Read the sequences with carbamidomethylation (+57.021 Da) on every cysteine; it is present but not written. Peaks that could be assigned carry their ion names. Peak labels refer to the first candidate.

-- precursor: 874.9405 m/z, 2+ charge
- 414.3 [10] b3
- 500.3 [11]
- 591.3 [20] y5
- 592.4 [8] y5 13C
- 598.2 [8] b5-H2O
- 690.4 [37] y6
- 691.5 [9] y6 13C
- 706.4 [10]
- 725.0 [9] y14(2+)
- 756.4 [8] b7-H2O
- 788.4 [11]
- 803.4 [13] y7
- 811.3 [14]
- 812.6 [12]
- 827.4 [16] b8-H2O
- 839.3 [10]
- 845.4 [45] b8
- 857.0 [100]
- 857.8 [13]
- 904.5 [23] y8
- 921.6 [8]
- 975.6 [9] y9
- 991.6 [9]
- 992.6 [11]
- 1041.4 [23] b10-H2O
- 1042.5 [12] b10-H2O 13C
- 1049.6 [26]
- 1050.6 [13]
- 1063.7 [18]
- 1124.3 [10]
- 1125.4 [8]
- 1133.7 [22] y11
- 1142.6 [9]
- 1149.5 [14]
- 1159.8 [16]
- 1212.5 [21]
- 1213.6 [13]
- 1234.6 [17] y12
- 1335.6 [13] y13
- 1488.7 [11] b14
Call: [Acetyl]-EELTTGTATIVCVANK
Reliability: strong
Other contenders: none in contention
Mods: acetylation on the N-terminus
Molecular formula: C73H125N19O28S
Monoisotopic mass: 1747.8662 Da
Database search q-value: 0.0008
Measured neutral mass: 1747.866 Da
Residues the ladder does not order: E1-E2, G6-T7, C12-A14, N15-K16

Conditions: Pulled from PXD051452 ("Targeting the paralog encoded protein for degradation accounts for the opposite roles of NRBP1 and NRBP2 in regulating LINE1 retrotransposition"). The sample was taken from Homo sapiens. The study asks how the paralogous pseudokinases NRBP1 and NRBP2 regulate LINE1 retrotransposition. Endogenous NRBP1/2 was immunoprecipitated from MCF-7 cells with an antibody recognising both proteins and compared with a normal rabbit IgG control, in three replicates, to define the interactome. Conditions of this sample: strain: MCF-7; material: cells; extract: immunoprecipitate, in-gel trypsin digest. enzyme=trypsin. Expect fragment mass errors of up to 0.5 m/z.